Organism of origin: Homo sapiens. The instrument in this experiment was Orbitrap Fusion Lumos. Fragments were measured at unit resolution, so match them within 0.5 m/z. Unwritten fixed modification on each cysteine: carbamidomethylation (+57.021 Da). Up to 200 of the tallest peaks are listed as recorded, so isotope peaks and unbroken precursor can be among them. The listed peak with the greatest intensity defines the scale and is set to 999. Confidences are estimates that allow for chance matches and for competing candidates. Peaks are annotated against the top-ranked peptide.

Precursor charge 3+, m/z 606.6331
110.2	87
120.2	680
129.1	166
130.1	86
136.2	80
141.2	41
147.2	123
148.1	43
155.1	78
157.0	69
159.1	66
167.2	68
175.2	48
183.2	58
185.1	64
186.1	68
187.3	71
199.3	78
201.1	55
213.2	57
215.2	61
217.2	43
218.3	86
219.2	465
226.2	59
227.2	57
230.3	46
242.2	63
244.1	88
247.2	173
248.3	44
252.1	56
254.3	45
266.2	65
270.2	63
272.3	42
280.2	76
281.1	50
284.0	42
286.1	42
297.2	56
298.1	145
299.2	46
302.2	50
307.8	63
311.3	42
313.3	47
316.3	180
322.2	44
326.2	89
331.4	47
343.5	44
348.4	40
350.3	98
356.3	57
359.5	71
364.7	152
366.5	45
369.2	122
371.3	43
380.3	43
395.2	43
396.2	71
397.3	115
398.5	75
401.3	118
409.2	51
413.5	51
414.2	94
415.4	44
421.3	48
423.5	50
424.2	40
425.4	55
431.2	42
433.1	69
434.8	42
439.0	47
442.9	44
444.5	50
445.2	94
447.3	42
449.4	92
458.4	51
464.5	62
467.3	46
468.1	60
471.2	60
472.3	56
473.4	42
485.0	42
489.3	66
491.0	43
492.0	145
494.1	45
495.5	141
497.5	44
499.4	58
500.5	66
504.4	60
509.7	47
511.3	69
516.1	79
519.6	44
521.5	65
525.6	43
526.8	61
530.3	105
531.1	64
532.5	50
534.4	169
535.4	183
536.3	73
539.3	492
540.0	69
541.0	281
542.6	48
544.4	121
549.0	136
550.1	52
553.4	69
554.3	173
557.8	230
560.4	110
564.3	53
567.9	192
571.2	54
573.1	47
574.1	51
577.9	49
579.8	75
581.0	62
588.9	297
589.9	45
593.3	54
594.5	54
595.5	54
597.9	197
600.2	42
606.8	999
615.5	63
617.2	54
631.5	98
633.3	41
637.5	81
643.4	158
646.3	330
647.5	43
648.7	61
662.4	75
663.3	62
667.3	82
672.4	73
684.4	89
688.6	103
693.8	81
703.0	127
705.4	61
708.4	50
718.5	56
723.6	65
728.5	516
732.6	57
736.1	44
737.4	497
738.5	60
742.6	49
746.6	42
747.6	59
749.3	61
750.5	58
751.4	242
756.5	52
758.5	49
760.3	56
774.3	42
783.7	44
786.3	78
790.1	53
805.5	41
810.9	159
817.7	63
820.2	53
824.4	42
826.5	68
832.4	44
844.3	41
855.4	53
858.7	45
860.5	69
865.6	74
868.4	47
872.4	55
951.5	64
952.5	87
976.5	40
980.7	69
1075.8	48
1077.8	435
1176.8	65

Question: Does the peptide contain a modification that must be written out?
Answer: Yes, list phosphorylation on S3.

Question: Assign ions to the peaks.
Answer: y1 +K = 147.2, y2 +A = 218.3, y3 +L = 331.4, y5 +TG = 489.3, y6 +A = 560.4, y7 +A = 631.5, y8 +P = 728.5, y9 +H = 865.6, y10 +D = 980.7, y11 +P = 1077.8, y11++ = 539.3, y12 +V = 1176.8, y12++ = 588.9, y13++ +D = 646.3, y14++ +L = 703.0, b2 +VF = 247.2, b3 +S[+79.9663] = 414.2, b10++ = 594.5, y15-H3PO4++ = 737.4, b3-H2O = 396.2, b5-H3PO4 = 544.4, b6-H3PO4 = 643.4, b8-H3PO4 = 855.4, a2 = 219.2, b3-H3PO4 or y7++ = 316.3, imm H = 110.2, imm F = 120.2

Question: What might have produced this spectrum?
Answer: VFS[+79.9663]LDVPDHPAATGLAK (confidence 99%)